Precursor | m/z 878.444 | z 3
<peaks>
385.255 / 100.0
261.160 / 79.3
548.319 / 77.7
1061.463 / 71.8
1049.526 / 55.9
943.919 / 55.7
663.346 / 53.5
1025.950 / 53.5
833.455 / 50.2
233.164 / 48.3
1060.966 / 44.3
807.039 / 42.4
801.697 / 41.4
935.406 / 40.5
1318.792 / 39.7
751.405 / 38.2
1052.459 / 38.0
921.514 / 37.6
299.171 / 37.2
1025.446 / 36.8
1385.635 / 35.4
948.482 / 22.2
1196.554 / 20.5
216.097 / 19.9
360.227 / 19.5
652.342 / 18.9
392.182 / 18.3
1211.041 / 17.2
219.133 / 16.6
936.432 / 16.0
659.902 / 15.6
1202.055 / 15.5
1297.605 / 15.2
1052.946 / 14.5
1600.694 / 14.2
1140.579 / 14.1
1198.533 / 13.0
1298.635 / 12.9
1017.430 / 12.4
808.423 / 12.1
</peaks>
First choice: LFVYEVIGLSQSTM[Oxidation]TDGLDYPIR 0.99
Modified residues: oxidation on M14
Chemical formula: C119H185N27O38S
Intensity explained: 49%
Bond coverage: 13 of 22
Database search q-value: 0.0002
From protein: Ferredoxin--NADP reductase (petH, Q55318)
Taxon: Synechocystis sp.
Residues the ladder does not order: L1-F2, Y4-E5, I7-G8, L9-S12, G17-L18, P21-R23
Interpreted peaks: 385.255 is y3, 261.160 is b2, 548.319 is y4, 1049.526 is y9, 663.346 is y5, 833.455 is y7, 233.164 is a2, 751.405 is b6, 921.514 is b8, 948.482 is y8, 1196.554 is y10, 216.097 is internal SQ, 360.227 is b3, 652.342 is b5, 392.182 is internal VYE, 1297.605 is y11

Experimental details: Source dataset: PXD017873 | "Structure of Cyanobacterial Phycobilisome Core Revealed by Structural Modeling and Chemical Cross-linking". This sample is of Synechocystis sp. PCC 6803 substr. GT-S origin. Experimental condition: treatment: BS3 chemical cross-linking. The proteins had been digested by trypsin. MS/MS acquired on Q Exactive HF.